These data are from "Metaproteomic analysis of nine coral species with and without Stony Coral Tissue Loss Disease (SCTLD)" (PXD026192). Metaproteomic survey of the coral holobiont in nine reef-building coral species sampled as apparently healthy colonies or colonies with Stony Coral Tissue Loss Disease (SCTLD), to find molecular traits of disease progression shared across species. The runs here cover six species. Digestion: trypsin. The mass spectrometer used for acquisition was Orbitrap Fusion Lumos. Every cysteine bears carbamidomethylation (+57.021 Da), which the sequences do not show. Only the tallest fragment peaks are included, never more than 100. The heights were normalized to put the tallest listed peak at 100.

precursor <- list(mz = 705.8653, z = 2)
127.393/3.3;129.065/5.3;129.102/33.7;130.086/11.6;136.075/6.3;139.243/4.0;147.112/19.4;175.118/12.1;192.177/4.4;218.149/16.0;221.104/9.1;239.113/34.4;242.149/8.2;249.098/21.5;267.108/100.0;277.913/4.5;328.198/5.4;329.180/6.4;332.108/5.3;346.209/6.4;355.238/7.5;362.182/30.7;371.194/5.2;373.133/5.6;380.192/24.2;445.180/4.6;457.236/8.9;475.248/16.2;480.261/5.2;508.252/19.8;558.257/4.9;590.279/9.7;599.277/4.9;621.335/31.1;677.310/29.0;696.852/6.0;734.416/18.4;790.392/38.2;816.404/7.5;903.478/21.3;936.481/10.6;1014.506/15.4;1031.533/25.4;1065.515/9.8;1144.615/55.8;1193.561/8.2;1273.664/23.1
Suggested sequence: HEIQIISDEQAK, probability 99%
Modified residues: none | Formula: C60H99N17O22 | Mass error: +0.7 ppm | Share of listed intensity explained: 89% | Bonds covered: 11 of 11 | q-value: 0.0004 | Measured neutral mass: 1409.716 Da | Order taken from the database: none
Labelled peaks: {"147.112": "y1 +K", "218.149": "y2 +A", "346.209": "y3 +Q", "475.248": "y4 +E", "590.279": "y5 +D", "677.310": "y6 +S", "790.392": "y7 +I", "903.478": "y8 +I", "1031.533": "y9 +Q", "1144.615": "y10 +I", "1273.664": "y11 +E", "267.108": "b2 +HE", "380.192": "b3 +I", "508.252": "b4 +Q", "621.335": "b5 +I", "734.416": "b6 +I", "936.481": "b8 +SD", "1065.515": "b9 +E", "1193.561": "b10 +Q", "129.102": "y1-18", "130.086": "y1-17", "328.198": "y3-18", "329.180": "y3-17", "457.236": "y4-18", "1014.506": "y9-17", "249.098": "b2-18", "362.182": "b3-18", "239.113": "a2", "696.852": "prec-18^2", "242.149": "internal-IQ", "332.108": "internal-SDE", "371.194": "internal-EIQ", "373.133": "internal-DEQ"}